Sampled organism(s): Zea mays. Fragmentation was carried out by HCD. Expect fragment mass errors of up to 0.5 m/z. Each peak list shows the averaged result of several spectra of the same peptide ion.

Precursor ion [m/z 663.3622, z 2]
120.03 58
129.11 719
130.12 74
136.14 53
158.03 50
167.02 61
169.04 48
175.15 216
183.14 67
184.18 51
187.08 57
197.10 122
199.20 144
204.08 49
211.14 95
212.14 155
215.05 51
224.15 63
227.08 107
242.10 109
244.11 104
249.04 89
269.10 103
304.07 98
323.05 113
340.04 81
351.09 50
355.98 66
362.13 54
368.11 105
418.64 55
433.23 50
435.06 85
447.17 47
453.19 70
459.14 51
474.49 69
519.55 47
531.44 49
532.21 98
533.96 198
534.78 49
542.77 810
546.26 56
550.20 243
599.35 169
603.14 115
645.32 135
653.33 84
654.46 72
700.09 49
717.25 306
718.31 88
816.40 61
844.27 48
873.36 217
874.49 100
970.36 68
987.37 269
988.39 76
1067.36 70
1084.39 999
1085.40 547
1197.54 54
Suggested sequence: KIPNGVNGLEER (near certain)
Molecular formula: C56H96N18O19; Share of listed intensity explained: 55%; Bonds covered: 11 of 11
Matched peaks: 158.03 is y1-NH3, 175.15 is y1, 224.15 is b2-H2O, 242.10 is b2, 304.07 is y2, 362.13 is b7(2+), 433.23 is y3, 435.06 is b4-H2O, 453.19 is b4, 542.77 is y10(2+), 546.26 is y4, 599.35 is y11(2+), 603.14 is y5, 717.25 is y6, 718.31 is y6 M+1, 816.40 is y7, 873.36 is y8, 874.49 is y8 M+1, 970.36 is y9-NH3, 987.37 is y9, 988.39 is y9 M+1, 1067.36 is y10-NH3, 1084.39 is y10, 1085.40 is y10 M+1, 1197.54 is y11